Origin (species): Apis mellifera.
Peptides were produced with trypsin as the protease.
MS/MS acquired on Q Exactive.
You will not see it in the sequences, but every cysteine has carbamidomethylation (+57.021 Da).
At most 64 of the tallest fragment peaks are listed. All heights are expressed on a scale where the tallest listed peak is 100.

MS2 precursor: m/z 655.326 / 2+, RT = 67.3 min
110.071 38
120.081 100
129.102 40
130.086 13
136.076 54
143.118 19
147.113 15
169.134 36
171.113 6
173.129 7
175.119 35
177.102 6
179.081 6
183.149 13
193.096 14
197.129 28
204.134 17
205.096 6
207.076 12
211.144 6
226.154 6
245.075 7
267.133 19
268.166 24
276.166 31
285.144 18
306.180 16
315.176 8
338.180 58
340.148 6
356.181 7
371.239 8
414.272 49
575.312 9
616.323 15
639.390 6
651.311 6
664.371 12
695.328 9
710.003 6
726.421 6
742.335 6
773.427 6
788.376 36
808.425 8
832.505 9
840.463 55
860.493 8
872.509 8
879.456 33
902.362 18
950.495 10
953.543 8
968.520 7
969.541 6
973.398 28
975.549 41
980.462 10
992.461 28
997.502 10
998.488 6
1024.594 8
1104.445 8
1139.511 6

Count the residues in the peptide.
Residues: 13.

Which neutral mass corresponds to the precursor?
Neutral mass = 2 × (m/z − 1.00728) = 1308.637 Da.

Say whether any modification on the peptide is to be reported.
No modifications to list.

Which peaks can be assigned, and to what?
y1 (147.11) | y2 (204.13) | y4 (414.27) | y6 (616.32) | y8 (788.38) | y10 (992.46) | b2 (171.11) | y1-H2O (129.10) | y1-NH3 (130.09) | a2 (143.12) | int. PIG (268.17) | imm. F (120.08)

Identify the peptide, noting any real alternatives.
1. GIFGFGDSDPIGK	firm, 99%

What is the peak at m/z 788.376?
The identity of the m/z 788.376 peak is y8: the last 8 residues (GDSDPIGK), charge 1+.

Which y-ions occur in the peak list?
y1, y2, y4, y6, y8 and y10.